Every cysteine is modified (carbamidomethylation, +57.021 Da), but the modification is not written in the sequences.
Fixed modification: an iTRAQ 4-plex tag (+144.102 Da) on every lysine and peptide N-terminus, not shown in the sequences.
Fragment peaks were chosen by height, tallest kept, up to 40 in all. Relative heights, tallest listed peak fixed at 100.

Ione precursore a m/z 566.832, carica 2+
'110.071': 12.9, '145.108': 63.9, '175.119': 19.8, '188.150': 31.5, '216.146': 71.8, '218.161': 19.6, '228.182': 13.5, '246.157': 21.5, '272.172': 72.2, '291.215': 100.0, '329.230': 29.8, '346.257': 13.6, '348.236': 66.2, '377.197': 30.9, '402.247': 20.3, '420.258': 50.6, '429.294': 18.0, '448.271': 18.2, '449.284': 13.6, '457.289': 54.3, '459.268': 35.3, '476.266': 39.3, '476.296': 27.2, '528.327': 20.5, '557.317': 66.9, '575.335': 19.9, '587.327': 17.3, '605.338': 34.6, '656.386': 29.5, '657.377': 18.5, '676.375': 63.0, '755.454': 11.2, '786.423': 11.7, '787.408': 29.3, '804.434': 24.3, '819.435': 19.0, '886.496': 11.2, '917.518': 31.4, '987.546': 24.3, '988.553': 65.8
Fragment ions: [(291.215, "y1+"), (348.236, "y2+"), (476.296, "y3+"), (605.338, "y4+"), (676.375, "y5+"), (804.434, "y6+"), (917.518, "y7+"), (216.146, "b1+"), (329.230, "b2+"), (457.289, "b3+"), (528.327, "b4+"), (587.327, "y4-H2O+"), (786.423, "y6-H2O+"), (787.408, "y6-NH3+"), (188.150, "a1+"), (429.294, "a3+"), (145.108, "tag ion")]
Sequence: ALQAEQGK (99%)
PTMs: only the fixed ones; Molecular formula: C43[13C]6H85N13[15N]2O15; Theoretical neutral mass: 1131.6492 Da; Explained intensity: 52%; Bonds covered: 7 of 7; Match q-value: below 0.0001; Source protein: Axonemal dynein light intermediate polypeptide 1 (Dnali1, Q8BVN8)

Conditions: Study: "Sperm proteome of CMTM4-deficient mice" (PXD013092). Source organism: Mus musculus. The sample: material: sperm; itraq mix: Cmtm4 knockout and wild type. Digestion of the proteins employed trypsin. Instrument used: Q Exactive.